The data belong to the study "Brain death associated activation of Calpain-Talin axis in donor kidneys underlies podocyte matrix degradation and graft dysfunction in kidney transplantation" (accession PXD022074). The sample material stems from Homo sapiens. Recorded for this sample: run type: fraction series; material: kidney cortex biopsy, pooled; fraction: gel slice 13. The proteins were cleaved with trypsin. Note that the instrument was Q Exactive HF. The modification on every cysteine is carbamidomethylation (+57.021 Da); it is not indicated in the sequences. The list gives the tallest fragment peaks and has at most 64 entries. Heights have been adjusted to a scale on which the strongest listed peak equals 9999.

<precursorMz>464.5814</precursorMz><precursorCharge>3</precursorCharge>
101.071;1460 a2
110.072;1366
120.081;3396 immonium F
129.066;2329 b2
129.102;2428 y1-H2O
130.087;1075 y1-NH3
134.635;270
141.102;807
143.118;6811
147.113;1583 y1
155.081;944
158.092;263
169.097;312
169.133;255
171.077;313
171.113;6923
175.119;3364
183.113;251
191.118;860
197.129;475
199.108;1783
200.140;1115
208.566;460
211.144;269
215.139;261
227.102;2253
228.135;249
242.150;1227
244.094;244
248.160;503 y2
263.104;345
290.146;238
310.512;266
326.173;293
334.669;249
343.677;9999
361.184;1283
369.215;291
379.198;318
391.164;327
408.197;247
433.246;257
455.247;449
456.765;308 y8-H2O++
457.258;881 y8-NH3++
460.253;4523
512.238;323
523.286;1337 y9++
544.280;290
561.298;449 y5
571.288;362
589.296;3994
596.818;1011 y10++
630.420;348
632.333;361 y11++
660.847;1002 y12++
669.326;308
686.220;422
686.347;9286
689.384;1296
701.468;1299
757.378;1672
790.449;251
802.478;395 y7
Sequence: AGAFDQLKQNATK (99%)
Monoisotopic mass: 1390.7205 Da; Matched intensity: 21%; Backbone bonds with an ion: 8 of 12; Observed mass: 1390.722 Da; Residues the ladder does not order: D5-Q6, L7-K8, Q9-A11
Likely interfering peptide: GLAPEVADR (2+), giving b2 171.11, y1 175.12, b3 242.15, y2 290.15, y3 361.18, y4 460.25, y5 589.30, y6 686.35, y7 757.38